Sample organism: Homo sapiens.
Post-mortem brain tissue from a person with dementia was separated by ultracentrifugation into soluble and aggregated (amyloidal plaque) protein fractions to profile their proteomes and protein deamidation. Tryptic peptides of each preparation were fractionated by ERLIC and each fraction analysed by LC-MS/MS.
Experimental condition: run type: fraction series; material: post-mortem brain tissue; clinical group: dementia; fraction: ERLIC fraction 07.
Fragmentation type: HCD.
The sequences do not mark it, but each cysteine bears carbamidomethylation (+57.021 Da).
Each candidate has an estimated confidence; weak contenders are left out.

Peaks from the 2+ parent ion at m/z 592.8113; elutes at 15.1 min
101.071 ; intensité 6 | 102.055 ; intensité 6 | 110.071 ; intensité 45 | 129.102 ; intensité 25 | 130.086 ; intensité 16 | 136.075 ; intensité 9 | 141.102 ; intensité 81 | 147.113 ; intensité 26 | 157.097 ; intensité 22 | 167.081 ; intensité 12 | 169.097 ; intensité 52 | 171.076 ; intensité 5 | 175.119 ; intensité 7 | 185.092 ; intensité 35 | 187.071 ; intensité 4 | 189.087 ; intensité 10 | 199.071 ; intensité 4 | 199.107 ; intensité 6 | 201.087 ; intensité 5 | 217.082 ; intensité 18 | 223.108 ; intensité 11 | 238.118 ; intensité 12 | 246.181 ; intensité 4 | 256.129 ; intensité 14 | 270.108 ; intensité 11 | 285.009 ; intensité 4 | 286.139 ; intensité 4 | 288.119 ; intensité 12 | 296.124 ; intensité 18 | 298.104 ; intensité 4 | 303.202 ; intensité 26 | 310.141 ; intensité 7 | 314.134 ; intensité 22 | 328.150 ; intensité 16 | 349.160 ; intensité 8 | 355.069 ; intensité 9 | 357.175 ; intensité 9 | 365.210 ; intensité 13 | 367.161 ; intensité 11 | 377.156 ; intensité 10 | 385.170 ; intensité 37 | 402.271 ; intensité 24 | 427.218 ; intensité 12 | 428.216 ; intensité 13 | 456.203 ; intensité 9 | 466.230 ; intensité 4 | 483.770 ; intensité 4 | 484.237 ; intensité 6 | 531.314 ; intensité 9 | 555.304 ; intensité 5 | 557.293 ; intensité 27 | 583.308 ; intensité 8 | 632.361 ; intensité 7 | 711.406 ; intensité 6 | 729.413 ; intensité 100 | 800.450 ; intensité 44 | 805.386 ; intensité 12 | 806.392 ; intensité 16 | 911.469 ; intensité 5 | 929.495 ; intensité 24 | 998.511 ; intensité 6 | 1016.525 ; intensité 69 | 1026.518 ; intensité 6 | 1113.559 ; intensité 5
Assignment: APSEAPTEVGVK (very strong, 99%)
Modifications: none | Formula: C51H85N13O19 | Calculated mass: 1183.6085 Da | Bond coverage: 11 of 11 | Protein: Contactin-1 (CNTN1, Q12860) | Neutral mass: 1183.608 Da
Ion assignments:
mz,ion
147.113,y1
246.181,y2
303.202,y3
402.271,y4
531.314,y5
632.361,y6
729.413,y7
365.210,y7++
800.450,y8
929.495,y9
1016.525,y10
557.293,y11++
169.097,b2
256.129,b3
385.170,b4
456.203,b5
129.102,y1-H2O
130.086,y1-NH3
711.406,y7-H2O
998.511,y10-H2O
238.118,b3-H2O
367.161,b4-H2O
141.102,a2
357.175,a4
428.216,a5
157.097,internal-VG
167.081,internal-PS-H2O
185.092,internal-PS
189.087,internal-SE-CO
199.071,internal-SE-H2O
199.107,internal-PT
201.087,internal-EA
217.082,internal-SE
270.108,internal-SEA-H2O
286.139,internal-EVG
288.119,internal-SEA
296.124,internal-PSE-H2O
310.141,internal-PTE-H2O
314.134,internal-PSE
328.150,internal-PTE
427.218,internal-PTEV
484.237,internal-PTEVG
583.308,internal-PTEVGV
102.055,E immonium